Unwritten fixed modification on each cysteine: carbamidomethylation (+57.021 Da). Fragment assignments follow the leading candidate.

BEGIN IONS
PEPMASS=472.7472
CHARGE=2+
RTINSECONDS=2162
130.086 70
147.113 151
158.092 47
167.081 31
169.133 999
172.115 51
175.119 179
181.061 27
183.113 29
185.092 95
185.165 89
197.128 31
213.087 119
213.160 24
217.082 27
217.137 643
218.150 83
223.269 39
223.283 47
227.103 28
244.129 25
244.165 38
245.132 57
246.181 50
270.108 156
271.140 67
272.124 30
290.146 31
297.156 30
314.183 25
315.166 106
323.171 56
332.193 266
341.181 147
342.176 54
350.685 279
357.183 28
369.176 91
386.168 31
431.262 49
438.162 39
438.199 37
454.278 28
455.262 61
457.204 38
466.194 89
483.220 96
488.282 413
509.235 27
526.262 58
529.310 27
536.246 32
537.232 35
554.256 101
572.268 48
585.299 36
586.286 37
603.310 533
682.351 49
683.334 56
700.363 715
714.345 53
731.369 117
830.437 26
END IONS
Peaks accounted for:
- 130.086: y1-NH3
- 147.113: y1
- 185.092: internal PD-CO
- 213.087: internal PD
- 217.137: a2
- 218.150: y2
- 245.132: b2
- 270.108: internal PDG
- 271.140: internal GVN
- 272.124: internal DGV
- 314.183: y3-H2O
- 315.166: y3-NH3
- 332.193: y3
- 342.176: internal GVNA
- 350.685: y7^2+
- 369.176: internal PDGV
- 386.168: internal DGVN
- 431.262: y4
- 483.220: internal PDGVN
- 488.282: y5
- 554.256: internal PDGVNA
- 585.299: y6-H2O
- 586.286: y6-NH3
- 603.310: y6
- 682.351: y7-H2O
- 683.334: y7-NH3
- 700.363: y7
Peptide: IMPDGVNAK (99%)
Calculated mass: 943.4797 Da
Precursor error: +0.2 ppm
Bonds covered: 7 of 8
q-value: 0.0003
Protein's organism: Cajanus cajan
Measured neutral mass: 943.480 Da
Order taken from the database: I1-M2

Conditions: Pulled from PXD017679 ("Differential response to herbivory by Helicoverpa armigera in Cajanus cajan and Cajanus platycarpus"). The sample was prepared from Cajanus cajan. Proteins were proteolysed with trypsin. MS/MS acquired on Q Exactive HF.